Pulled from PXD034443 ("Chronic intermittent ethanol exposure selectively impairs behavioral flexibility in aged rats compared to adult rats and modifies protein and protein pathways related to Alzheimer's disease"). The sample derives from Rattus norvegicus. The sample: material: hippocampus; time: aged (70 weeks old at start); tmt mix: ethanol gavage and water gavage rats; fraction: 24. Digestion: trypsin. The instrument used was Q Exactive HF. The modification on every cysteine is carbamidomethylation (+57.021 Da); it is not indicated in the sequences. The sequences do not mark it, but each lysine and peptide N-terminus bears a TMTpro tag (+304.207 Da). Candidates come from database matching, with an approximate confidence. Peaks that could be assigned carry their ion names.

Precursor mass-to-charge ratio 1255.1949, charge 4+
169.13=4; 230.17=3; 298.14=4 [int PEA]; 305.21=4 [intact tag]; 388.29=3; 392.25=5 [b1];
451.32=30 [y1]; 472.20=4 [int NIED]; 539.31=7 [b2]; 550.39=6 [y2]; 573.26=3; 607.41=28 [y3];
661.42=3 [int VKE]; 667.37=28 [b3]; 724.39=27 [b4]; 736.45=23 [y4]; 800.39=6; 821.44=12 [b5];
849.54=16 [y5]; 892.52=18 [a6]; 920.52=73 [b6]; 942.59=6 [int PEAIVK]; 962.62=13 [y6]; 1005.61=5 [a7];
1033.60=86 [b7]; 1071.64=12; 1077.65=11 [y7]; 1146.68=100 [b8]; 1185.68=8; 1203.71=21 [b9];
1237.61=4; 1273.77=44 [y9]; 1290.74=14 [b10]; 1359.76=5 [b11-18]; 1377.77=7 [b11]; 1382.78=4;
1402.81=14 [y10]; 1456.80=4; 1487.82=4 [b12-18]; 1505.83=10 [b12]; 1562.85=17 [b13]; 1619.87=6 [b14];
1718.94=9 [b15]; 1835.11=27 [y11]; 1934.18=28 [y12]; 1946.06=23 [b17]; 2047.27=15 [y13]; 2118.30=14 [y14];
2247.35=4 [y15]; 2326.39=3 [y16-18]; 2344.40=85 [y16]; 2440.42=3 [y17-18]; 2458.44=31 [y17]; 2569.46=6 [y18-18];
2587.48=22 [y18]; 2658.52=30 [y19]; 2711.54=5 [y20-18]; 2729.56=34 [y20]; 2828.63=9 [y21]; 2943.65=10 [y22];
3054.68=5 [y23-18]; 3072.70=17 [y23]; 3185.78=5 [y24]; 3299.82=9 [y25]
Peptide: SFQGPVLIGSSQGGVNIEDVAAENPEAIVKEPVDIIEGVK (very high)
Elemental formula: C205[13C]21H369N49[15N]6O71
Precursor error: +0.5 ppm
Intensity explained: 95%
Cleavages seen: 38 of 39
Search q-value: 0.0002
Neutral mass: 5016.750 Da
Residues whose order the peaks leave open: P32-V33